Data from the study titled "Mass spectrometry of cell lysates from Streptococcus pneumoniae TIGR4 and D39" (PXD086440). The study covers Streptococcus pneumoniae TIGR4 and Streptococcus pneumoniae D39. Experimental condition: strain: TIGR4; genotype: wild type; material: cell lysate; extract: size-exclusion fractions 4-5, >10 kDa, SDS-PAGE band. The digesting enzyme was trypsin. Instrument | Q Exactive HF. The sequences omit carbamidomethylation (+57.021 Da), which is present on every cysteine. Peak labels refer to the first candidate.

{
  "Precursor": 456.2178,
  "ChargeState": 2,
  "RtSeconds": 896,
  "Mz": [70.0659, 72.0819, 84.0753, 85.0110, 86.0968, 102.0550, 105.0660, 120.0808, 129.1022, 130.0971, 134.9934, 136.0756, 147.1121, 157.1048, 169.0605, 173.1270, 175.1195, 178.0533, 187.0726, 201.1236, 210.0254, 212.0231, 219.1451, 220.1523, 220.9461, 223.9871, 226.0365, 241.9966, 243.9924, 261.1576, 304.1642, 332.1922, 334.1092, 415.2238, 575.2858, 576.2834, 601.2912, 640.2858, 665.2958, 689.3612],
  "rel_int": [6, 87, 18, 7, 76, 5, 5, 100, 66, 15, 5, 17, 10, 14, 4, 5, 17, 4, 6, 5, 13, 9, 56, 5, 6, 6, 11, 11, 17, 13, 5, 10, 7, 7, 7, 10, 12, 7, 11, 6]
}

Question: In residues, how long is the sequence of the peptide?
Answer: Residue count: 8.

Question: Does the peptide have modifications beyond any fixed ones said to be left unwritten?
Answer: Yes, it has oxidation on M5.

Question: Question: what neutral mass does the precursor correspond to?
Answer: With 1.00728 as the proton mass, (m/z − 1.00728) × 2 = 910.421 Da.

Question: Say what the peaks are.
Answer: y1 +K = 147.11 | y2 +N = 261.16 | y3 +A = 332.19 | y6 +GEM(ox) = 665.30 | b3 +VFG = 304.16 | y1-H2O = 129.10 | y6-CH4SO = 601.29 | a2 = 219.15 | GE-H2O internal = 169.06 | GE internal = 187.07 | immonium V = 72.08 | immonium E = 102.06 | immonium F = 120.08

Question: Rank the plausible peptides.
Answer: {"VFGEM(ox)ANK": "99%"}

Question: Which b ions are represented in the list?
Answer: b3.